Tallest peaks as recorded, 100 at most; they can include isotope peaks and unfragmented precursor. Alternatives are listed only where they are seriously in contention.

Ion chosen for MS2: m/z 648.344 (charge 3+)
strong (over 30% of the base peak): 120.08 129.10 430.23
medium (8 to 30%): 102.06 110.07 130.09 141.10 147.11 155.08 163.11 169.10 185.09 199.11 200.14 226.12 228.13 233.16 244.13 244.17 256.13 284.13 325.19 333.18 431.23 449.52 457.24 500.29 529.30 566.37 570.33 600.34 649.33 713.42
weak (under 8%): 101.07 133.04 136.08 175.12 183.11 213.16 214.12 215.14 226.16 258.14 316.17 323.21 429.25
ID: [Carbamidomethyl]-VSVNLEESPAFLAVPGEK
Reliability: 75%
Other candidates: something unlisted 25%
Ions assigned:
147.11	y1+
333.18	y3+
430.23	y4+
529.30	y5+
600.34	y6+
713.42	y7+
244.13	b2+
457.24	b4+
570.33	b5+
130.09	y1-NH3+
258.14	y2-H2O+
226.12	b2-H2O+
325.19	b3-H2O+
129.10	a1+
429.25	a4+
141.10	internal PA-CO
155.08	internal PG
169.10	internal PA
185.09	internal SP
200.14	internal NL-CO
214.12	internal VN
228.13	internal NL
256.13	internal SPA
284.13	internal PGE
316.17	internal PAF
500.29	internal PAFLA
102.06	imm(E)
120.08	imm(F)
431.23	y4+ isotope

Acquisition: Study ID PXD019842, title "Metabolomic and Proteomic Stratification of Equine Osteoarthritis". The sample was prepared from Equus caballus. Sample conditions: material: synovial fluid; extract: native (no depletion). Digested with trypsin. Data acquired on Q Exactive.